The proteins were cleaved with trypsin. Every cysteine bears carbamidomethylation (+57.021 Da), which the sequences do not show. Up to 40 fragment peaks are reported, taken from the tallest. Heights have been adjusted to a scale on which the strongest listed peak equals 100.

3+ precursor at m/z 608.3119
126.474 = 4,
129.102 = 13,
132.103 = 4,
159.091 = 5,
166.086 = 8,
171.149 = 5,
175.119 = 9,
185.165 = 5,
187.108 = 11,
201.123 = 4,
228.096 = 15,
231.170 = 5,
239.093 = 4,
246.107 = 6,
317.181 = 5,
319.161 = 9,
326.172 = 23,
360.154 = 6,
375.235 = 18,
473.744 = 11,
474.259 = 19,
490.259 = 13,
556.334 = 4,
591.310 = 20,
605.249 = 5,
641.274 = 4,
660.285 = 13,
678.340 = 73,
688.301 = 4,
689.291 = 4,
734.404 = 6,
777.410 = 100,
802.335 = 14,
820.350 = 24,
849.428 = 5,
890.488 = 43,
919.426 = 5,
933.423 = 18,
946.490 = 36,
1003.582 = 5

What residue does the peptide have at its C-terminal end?
R, arginine.

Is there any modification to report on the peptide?
No reportable modification.

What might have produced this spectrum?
{"MSSGELTNILVSTDVTR": "high"}

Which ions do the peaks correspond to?
175.119 y1, 375.235 y3, 490.259 y4, 591.310 y5, 678.340 y6, 777.410 y7, 890.488 y8, 1003.582 y9, 605.249 b6, 820.350 b8, 933.423 b9, 688.301 b7-H2O, 802.335 b8-H2O, 187.108 internal VS, 201.123 internal VT

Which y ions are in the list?
y1, y3, y4, y5, y6, y7, y8 and y9.

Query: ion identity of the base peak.
At m/z 777.410 the ion is y7, which denotes the last 7 residues (VSTDVTR), charge 1+.